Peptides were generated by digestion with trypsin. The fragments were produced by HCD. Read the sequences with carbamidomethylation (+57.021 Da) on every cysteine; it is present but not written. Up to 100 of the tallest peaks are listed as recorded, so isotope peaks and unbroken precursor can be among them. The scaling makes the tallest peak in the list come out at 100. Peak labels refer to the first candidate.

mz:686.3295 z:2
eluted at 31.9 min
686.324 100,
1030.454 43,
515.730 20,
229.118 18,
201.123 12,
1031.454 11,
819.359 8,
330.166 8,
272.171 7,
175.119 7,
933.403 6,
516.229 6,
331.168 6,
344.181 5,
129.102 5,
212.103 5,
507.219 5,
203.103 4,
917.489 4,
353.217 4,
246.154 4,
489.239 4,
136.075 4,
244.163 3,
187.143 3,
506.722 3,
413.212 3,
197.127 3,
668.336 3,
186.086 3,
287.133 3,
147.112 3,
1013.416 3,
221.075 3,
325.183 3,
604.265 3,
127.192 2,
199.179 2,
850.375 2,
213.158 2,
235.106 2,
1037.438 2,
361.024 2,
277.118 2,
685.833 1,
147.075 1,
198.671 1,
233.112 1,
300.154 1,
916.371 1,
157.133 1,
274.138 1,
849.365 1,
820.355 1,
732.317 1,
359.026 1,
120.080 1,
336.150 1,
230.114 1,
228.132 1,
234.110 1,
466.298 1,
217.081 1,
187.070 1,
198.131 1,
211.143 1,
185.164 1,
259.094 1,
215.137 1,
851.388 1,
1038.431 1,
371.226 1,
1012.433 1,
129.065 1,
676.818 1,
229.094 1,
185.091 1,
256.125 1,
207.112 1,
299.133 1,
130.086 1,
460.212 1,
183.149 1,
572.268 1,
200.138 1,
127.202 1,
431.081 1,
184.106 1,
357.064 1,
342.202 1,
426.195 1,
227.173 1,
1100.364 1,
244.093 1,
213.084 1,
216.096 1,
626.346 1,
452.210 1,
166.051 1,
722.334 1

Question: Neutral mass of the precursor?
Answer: First m/z − 1.00728, then × 2: 1370.644 Da.

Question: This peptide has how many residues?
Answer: A total of 12 residues.

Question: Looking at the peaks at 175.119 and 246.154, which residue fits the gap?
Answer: The gap comes to 71.035. The residue that fits is alanine (A), residue mass 71.037.

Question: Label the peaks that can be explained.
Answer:
175.119  y1
246.154  y2
489.239  y4
604.265  y5
732.317  y6
819.359  y7
933.403  y8
1030.454  y9
515.730  y9²⁺
572.268  y10²⁺
229.118  b2
342.202  b3
916.371  y8-NH3
1012.433  y9-H2O
1013.416  y9-NH3
506.722  y9-H2O²⁺
507.219  y9-NH3²⁺
201.123  a2
686.324  prec²⁺
183.149  internal IP-CO
184.106  internal PN-CO
199.179  internal LI-CO
211.143  internal IP
212.103  internal PN
216.096  internal SQ
227.173  internal LI
244.093  internal QD
299.133  internal PNS
516.229  y9²⁺+i
820.355  y7+i
1031.454  y9+i

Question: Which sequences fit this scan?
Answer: {"DLIPNSQDNEAR": "99%"}

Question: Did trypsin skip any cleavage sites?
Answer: Zero missed sites.